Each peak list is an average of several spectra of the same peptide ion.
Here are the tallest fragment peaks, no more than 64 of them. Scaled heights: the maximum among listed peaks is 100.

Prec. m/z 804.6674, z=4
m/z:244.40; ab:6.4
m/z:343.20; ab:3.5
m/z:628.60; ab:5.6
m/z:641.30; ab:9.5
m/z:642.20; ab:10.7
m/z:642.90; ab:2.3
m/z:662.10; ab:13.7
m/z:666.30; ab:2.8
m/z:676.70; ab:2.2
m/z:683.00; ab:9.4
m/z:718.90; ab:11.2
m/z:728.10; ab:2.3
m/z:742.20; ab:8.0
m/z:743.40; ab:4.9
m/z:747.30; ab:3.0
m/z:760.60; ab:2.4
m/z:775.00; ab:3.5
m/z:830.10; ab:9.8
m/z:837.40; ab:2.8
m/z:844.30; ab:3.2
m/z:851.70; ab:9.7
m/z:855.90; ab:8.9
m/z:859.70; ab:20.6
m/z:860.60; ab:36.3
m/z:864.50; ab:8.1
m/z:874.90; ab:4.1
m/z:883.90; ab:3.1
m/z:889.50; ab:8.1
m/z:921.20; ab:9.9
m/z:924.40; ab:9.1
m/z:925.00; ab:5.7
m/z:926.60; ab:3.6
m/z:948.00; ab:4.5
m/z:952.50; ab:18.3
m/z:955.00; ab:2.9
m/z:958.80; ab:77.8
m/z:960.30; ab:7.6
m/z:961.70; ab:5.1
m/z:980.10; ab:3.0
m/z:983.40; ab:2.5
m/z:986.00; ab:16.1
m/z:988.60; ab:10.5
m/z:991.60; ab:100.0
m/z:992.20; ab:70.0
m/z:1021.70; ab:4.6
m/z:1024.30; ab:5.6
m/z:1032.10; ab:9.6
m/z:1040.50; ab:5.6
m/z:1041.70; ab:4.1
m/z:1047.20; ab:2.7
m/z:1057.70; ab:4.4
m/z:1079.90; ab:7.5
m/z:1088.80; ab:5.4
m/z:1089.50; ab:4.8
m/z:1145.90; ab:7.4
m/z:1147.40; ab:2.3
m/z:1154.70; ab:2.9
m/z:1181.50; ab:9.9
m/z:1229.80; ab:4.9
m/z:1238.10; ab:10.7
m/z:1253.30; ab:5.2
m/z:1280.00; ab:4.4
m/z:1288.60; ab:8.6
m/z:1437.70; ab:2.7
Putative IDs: {"HIGPDAAQQQEM[Oxidation]LNAVGAQSLNALTGQIVPK": "90%"}
Modified residues: oxidation on M12
Formula: C137H227N41O46S
Intensity explained: 23%
Bonds covered: 11 of 30
Protein's organism: Escherichia coli
Ions assigned:
343.20 y3+
641.30 y6+
662.10 b7+
742.20 y7+
837.40 y8-H2O+
851.70 b16-H2O++ or b16-NH3++
860.60 b16++
924.40 b18++
926.60 y9+
988.60 b19++
1032.10 b20++
1040.50 y10+
1041.70 y10+ M+1
1181.50 b23++
1238.10 b24++
1288.60 b25++

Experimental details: Sample source (organism): Escherichia coli. The data were collected using CID fragmentation. Expect fragment mass errors of up to 0.5 m/z.